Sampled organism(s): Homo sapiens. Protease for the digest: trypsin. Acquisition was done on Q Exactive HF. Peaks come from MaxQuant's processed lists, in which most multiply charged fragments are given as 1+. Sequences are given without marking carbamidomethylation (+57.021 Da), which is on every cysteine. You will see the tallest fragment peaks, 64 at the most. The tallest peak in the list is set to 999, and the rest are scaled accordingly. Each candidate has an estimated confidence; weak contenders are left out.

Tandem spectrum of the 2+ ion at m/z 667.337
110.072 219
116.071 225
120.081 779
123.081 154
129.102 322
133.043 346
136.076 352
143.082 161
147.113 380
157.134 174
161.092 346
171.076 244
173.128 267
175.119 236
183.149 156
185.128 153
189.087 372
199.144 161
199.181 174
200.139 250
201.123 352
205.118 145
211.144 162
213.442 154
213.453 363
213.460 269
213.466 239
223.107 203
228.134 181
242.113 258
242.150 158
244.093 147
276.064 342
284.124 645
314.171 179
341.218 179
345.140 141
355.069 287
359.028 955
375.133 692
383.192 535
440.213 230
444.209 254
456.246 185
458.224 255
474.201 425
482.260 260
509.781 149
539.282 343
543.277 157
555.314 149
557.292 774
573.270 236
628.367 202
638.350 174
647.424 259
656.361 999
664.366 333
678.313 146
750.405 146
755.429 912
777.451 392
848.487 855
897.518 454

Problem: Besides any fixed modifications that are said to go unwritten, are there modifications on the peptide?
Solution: No reportable modification.

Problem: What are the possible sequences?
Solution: VTDGALVVVDCVS (prob. 99%)

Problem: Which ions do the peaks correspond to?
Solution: 133.043 [imm(C(cam))], 173.128 [a2], 201.123 [b2], 205.118 [y2], 242.150 [internal GAL], 244.093 [internal DGA], 314.171 [internal VVD], 341.218 [internal GALV], 345.140 [internal TDGA], 375.133 [internal VDC], 444.209 [b5], 474.201 [internal VVDC], 539.282 [b6-H2O], 557.292 [b6], 628.367 [a7], 638.350 [b7-H2O], 656.361 [b7], 678.313 [y6], 755.429 [b8]

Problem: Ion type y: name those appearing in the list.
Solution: y2 and y6.

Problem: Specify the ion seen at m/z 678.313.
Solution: m/z 678.313 is assigned as y6, that is, the last 6 residues (VVDCVS), charge 1+.